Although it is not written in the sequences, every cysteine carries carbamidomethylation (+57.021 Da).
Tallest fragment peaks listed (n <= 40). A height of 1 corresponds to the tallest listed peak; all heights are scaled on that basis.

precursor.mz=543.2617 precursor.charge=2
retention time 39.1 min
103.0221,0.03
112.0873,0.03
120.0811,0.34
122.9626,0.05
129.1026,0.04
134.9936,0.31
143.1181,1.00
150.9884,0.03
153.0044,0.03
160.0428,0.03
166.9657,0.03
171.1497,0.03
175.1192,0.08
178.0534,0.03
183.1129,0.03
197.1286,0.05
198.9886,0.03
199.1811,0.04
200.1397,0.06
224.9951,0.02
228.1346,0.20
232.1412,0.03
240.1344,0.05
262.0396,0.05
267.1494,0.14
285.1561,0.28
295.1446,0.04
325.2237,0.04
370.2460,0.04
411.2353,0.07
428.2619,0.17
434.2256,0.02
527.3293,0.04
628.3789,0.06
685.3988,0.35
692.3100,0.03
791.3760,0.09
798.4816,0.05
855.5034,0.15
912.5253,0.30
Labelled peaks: [(434.2256, "y4"), (692.3100, "y6"), (791.3760, "y7"), (295.1446, "b2"), (129.1026, "y1-H2O"), (267.1494, "a2"), (120.0811, "imm(F)")]
Assignment: FFVEESAEK
Match confidence: highly likely
Competing matches: none in contention
Calculated mass: 1084.5077 Da; Bond coverage: 3 of 8; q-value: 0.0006; Protein: RE1-silencing transcription factor (Rest, Q8VIG1); Residues: 181-189; Residues whose order the peaks leave open: S6-K9

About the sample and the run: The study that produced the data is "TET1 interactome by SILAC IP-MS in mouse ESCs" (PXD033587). Sample species: Mus musculus. The study asks whether TET1 has catalytic activity-independent functions at bivalent genes in mouse embryonic stem cells by mapping its protein interactome. FLAG-tagged TET1 immunoprecipitates were compared with empty-vector immunoprecipitates by SILAC, in two label-swapped biological replicates. The digesting enzyme was trypsin. Fragmentation was carried out by HCD, with LTQ Orbitrap Velos as the instrument.